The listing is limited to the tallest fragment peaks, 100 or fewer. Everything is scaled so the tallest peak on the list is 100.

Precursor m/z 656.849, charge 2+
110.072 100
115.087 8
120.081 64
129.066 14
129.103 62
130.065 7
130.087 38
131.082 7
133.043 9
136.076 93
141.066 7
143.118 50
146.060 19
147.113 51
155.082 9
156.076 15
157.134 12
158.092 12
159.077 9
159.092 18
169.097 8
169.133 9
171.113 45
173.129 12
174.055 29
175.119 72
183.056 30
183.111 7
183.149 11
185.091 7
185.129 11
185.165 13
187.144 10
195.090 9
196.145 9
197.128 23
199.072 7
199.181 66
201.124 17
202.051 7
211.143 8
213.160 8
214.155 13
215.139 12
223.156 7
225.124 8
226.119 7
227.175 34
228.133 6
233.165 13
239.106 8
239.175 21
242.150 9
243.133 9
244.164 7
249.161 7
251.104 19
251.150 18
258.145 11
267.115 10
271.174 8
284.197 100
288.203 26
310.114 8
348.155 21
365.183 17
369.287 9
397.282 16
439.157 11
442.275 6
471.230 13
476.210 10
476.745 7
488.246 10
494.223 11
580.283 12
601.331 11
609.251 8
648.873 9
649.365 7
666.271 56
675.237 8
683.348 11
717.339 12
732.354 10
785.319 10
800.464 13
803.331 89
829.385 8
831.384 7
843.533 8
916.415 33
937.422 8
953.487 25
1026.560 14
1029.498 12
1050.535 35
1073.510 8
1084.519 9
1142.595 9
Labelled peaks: b3 at 284.20, Imm-H at 110.07, y6 at 803.33, y1-H2O at 129.10, y5 at 666.27, y1 at 147.11, a2 at 143.12, b2 at 171.11, y1-NH3 at 130.09, y7 at 916.42, y2-NH3 at 348.16, Imm-W at 159.09, y2 at 365.18, b4 at 397.28, y8 at 1029.50, y3 at 494.22, int HGDE at 439.16, y3-H2O at 476.21, y6-H2O at 785.32, a4 at 369.29, y9 at 1142.60, int HGD at 310.11, y4 at 609.25
Proposed peptide: GLLLLHGDEW[Dioxidation]K
Reliability: 90%
Alternative assignments: none close
Elemental formula: C60H93N15O18
Theoretical neutral mass: 1311.6823 Da
Intensity explained: 40%
Bonds covered: 9 of 10
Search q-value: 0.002
Precursor neutral mass: 1311.683 Da
Order taken from the database: G1-L2

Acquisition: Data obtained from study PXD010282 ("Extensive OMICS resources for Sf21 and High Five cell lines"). Organisms in this study: Spodoptera frugiperda and Trichoplusia ni. Proteins were subjected to digestion with trypsin. The peak lists were processed by MaxQuant, which moves fragments of known charge to their 1+ m/z.